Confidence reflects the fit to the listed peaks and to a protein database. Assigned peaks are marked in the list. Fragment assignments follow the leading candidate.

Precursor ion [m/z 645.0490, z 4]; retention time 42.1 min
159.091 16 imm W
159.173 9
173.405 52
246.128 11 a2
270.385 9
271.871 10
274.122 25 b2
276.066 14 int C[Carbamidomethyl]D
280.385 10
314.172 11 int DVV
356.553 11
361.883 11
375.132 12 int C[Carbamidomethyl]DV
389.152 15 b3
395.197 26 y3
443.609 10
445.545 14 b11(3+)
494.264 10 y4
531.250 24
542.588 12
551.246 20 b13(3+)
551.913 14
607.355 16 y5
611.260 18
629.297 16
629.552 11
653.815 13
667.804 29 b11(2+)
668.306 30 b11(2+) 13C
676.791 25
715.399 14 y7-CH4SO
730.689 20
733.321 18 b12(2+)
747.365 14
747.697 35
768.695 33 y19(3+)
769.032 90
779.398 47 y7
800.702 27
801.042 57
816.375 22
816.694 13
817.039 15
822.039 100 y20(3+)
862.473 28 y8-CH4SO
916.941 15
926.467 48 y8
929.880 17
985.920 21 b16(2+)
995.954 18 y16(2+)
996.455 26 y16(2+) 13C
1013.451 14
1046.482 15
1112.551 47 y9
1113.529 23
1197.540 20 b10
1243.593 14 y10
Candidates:
1. IC[Carbamidomethyl]DVVC[Carbamidomethyl]HEIAHMWFGDLVTM[Oxidation]K (confidence 99%)
Mods: carbamidomethylation on C2, carbamidomethylation on C6 and oxidation on M20
Error: -0.6 ppm
Organism: Ferrimicrobium acidiphilum
Observed mass: 2576.167 Da
Order not shown by the fragments: C6-A10, G15-D16, T19-K21

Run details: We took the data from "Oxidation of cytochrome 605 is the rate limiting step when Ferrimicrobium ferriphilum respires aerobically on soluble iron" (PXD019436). Source species: Ferrimicrobium acidiphilum DSM 19497. Cells lysed in 1% SDS with sonication, reduced with TCEP, alkylated with iodoacetamide, chloroform-methanol precipitated, trypsin digested, SepPak cleaned, basic reverse phase fractionated into 12 fractions; nano C18 LC on Orbitrap Fusion, DDA HCD. The protease used was trypsin. Instrument and fragmentation method: Orbitrap Fusion, HCD.